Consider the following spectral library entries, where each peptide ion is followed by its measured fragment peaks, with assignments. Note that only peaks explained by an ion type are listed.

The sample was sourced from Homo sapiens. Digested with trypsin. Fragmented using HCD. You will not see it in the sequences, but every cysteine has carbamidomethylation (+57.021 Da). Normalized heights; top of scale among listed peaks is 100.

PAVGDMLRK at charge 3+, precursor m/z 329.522
104.054=31.1[imm(M)] 129.103=75.9[y1-H2O] 130.087=41.2[y1-NH3] 141.103=49.4[a2] 147.113=66.9[y1] 169.098=46.0[b2]
228.136=28.5[int AVG] 268.167=8.1[b3] 274.174=21.6[y4²⁺] 286.190=7.0[y2-NH3] 325.188=6.9[b4] 331.688=6.5[y5²⁺]
360.199=20.8[y6²⁺] 409.733=19.2[y7²⁺] 416.300=40.1[y3] 440.215=20.4[b5] 445.252=11.0[y8²⁺] 547.342=30.7[y4]
662.369=12.4[y5] 701.379=8.2[y6-H2O] 702.366=7.1[y6-NH3] 719.390=100.0[y6]
Confidence: 0.99

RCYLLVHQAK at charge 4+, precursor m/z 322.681
101.071=3.8[imm(Q)] 110.072=31.8[imm(H)] 112.087=9.5[imm(R-NH3)] 129.102=27.7[y1-H2O] 130.087=19.4[y1-NH3] 136.076=100.0[imm(Y)]
147.113=23.3[y1] 185.165=28.2[int LV-CO] 199.180=11.3[int LL-CO] 201.123=15.6[y2-NH3] 213.159=5.7[int LV] 227.176=4.8[int LL]
237.134=9.2[int VH] 266.125=20.3[int HQ] 289.144=12.4[a2] 300.112=4.3[b2-NH3] 317.139=40.4[b2] 328.198=9.0[y3-H2O]
329.181=10.8[y3-NH3] 337.161=3.9[int HQA] 346.209=8.1[y3] 365.196=6.5[int VHQ] 452.207=32.8[a3] 480.203=28.2[b3]
483.267=31.4[y4] 582.336=12.2[y5]
Confidence: 0.99

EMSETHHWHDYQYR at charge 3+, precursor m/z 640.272
136.076=34.8[imm(Y)] 175.119=29.6[y1] 199.071=8.5[int SE-H2O] 217.082=19.9[int SE] 233.095=60.7[a2] 239.114=14.9[int TH]
324.145=21.2[int HW] 330.111=16.1[b3-H2O] 338.181=9.7[y2] 441.197=26.8[y6²⁺] 455.188=15.1[int SETH] 525.722=19.0[y7-NH3²⁺]
534.234=28.7[y7²⁺] 602.768=49.9[y8²⁺] 629.305=65.3[y4] 634.265=100.0[precursor-H2O³⁺] 636.743=18.6[b10-H2O²⁺] 671.299=38.5[y9²⁺]
721.821=36.0[y10²⁺] 722.322=39.6[y10²⁺ M+1] 744.330=76.4[y5] 820.845=9.1[y12-H2O²⁺] 821.353=15.7[y12-NH3²⁺] 829.857=97.8[y12²⁺]
834.324=9.1[b7-H2O] 881.392=53.3[y6] 895.380=15.7[y13²⁺] 1067.469=53.3[y7] 1204.524=28.5[y8]
Confidence: 0.99

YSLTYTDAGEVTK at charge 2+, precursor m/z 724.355
129.103=27.2[y1-H2O] 130.087=13.5[y1-NH3] 136.077=100.0[imm(Y)] 147.114=15.7[y1] 173.130=10.7[int SL-CO] 183.114=11.5[int SL-H2O]
187.145=9.9[int LT-CO] 197.131=18.2[int LT-H2O] 201.125=20.1[int SL] 215.141=28.8[int LT] 223.109=26.1[a2] 233.094=24.3[b2-H2O]
251.106=20.1[b2] 346.178=17.6[b3-H2O] 347.228=16.3[y3] 447.226=17.4[b4-H2O] 533.291=15.3[y5] 604.335=57.6[y6]
719.361=28.7[y7] 820.405=72.0[y8] 983.478=55.6[y9] 1084.527=55.6[y10]
Confidence: 0.99

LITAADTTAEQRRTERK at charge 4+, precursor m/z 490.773
101.072=4.6[imm(Q)] 129.103=11.9[y1-H2O] 130.087=10.6[y1-NH3] 145.098=24.0[int TA-CO] 147.113=12.8[y1] 173.093=17.8[int TA]
197.129=2.9[int IT-H2O] 199.181=47.9[a2] 215.140=4.1[int IT] 227.176=11.2[b2] 459.253=12.6[y11³⁺] 487.288=3.8[y7²⁺]
521.274=10.6[y13³⁺] 544.954=14.7[y14³⁺] 578.637=100.0[y15³⁺] 616.331=10.7[y16³⁺] 679.865=3.8[y11-NH3²⁺] 688.376=5.1[y11²⁺]
737.375=5.5[y12-NH3²⁺] 745.889=3.4[y12²⁺] 772.898=10.8[y13-NH3²⁺] 781.409=11.8[y13²⁺] 808.414=3.0[y14-NH3²⁺] 816.930=3.9[y14²⁺]
Confidence: 0.99

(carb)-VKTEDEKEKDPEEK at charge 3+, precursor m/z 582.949
127.087=19.8[b2-H2O²⁺] 129.102=45.9[y1-H2O] 130.087=6.9[y1-NH3] 147.113=11.0[y1] 199.108=2.7[int PE-CO] 203.102=4.8[y3²⁺]
227.103=6.5[int PE] 231.097=5.7[int TE] 254.150=20.6[b2-NH3] 258.145=23.8[y2-H2O] 271.176=23.2[b2] 276.155=26.8[y2]
346.125=5.9[int TED] 356.145=7.8[int PEE] 387.187=4.7[y3-H2O] 475.166=3.7[int TEDE] 484.239=7.3[b4-NH3] 493.232=2.3[b8-NH3²⁺]
501.758=6.8[y8²⁺] 502.251=99.0[y4] 535.595=7.0[y13³⁺] 557.276=6.7[b9-NH3²⁺] 566.279=12.9[y9²⁺] 577.278=16.9[precursor-NH3³⁺]
599.265=6.0[b5-NH3] 614.789=9.8[b10-NH3²⁺] 617.275=8.2[y5] 623.301=5.8[b10²⁺] 623.793=13.3[y10²⁺] 679.303=4.2[y11-H2O²⁺]
688.314=11.2[y11²⁺] 729.831=11.8[y12-H2O²⁺] 738.837=100.0[y12²⁺] 793.877=2.6[y13-H2O²⁺] 802.888=15.4[y13²⁺] 856.395=5.7[b7-NH3]
874.412=10.5[y7] 1002.501=4.1[y8]
Confidence: 0.90